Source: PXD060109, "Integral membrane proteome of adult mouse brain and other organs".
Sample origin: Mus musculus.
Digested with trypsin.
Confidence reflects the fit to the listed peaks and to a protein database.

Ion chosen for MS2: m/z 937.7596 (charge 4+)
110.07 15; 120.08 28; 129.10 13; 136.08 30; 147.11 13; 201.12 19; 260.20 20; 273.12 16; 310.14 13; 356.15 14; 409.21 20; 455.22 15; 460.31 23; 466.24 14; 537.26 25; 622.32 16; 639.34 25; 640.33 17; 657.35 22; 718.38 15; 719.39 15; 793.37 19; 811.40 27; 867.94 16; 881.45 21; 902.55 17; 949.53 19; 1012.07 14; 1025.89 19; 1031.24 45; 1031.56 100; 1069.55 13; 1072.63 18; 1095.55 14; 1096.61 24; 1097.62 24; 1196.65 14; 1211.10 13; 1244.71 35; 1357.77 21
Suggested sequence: NGTTVLAPPDVQQQYLSSIQHLLGDGLTELVTVIK
Est. probability: 90%
Elemental formula: C167H275N43O54; Error: -0.0 ppm; Share of listed intensity explained: 50%; Source protein: Peroxisomal biogenesis factor 3 (Pex3, Q9QXY9); Protein's organism: Mus musculus; Precursor neutral mass: 3747.009 Da
Peak annotations:
  1031.24 y28³⁺
  1244.71 y12
  136.08 immonium Y
  537.26 internal-PPDVQ
  639.34 b7-H2O
  460.31 y4
  657.35 b7
  1357.77 y13
  409.21 internal-PPDV
  260.20 y2
  640.33 b7-NH3
  902.55 y8
  273.12 b3
  455.22 b5-H2O
  110.07 immonium H
  1012.07 y19²⁺
  466.24 internal-SIQH
  356.15 b4-H2O
  129.10 y1-H2O
  147.11 y1
  310.14 internal-PPD